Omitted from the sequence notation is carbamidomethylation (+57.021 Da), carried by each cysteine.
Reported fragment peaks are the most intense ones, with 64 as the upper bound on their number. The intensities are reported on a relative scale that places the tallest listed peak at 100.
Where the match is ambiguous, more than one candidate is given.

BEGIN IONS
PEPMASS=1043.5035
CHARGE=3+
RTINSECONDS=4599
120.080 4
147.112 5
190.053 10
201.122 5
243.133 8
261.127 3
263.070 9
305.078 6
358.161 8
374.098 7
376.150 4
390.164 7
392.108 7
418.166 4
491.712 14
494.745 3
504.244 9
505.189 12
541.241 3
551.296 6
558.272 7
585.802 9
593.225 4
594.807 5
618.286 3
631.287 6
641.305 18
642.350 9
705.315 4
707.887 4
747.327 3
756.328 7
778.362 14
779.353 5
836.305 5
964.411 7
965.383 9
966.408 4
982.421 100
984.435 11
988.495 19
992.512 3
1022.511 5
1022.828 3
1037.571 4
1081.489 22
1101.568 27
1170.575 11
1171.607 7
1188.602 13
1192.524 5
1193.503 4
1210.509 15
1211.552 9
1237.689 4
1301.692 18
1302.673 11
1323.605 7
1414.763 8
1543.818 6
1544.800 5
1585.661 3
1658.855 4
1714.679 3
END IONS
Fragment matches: y8 982.421; b9 1101.568; y9 1081.489; b8 988.495; y5 641.305; b11 1301.692; b6 778.362; y8^2+ 491.712; b10 1188.602; b10-H2O 1170.575; b1 190.053; b10-H2O^2+ 585.802; b11-H2O^2+ 642.350; y8-NH3 965.383; y4 504.244; internal DM[Oxidation] 263.070; internal LE 243.133; internal LED 358.161; b12 1414.763; y11 1323.605; y6 756.328; y8-H2O 964.411; a3 390.164; b2 305.078; b13 1543.818; b9^2+ 551.296; b5 631.287; internal IS 201.122; y1 147.112; b10^2+ 594.807; y10-H2O 1192.524; b9-CH4SO 1037.571; b11-CH4SO 1237.689; b12^2+ 707.887; imm(F) 120.080; y10-NH3 1193.503; b3 418.166; b14 1658.855; y13 1585.661; b8^2+ 494.745; y9^2+ 541.241; internal M[Oxidation]L 261.127
Matches: {"[Acetyl]-M[Oxidation]DLGRFPIISILEDM[Oxidation]LEVPEDHNNEK": "99%"}
Modifications: acetylation on the N-terminus, oxidation on M1 and oxidation on M15
Chemical formula: C135H214N34O47S2
Explained intensity: 76%
Cleavages seen: 19 of 25
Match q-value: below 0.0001
Protein match: 17.6 kDa class II heat shock protein (HSP17.6, P29830)
Location: 1-26
Neutral mass: 3127.489 Da
Order taken from the database: G4-R5, P7-I8, L16-E17, P19-E20, N23-E25

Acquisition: Species sampled: Arabidopsis thaliana. Conditions of this sample: strain: Col-0; material: seedling nuclei; time: 15-day-old seedlings; medium: MS medium with 1% sucrose; extract: nuclear protein extract. The proteins underwent trypsin digestion. Instrument of acquisition: Q Exactive Plus.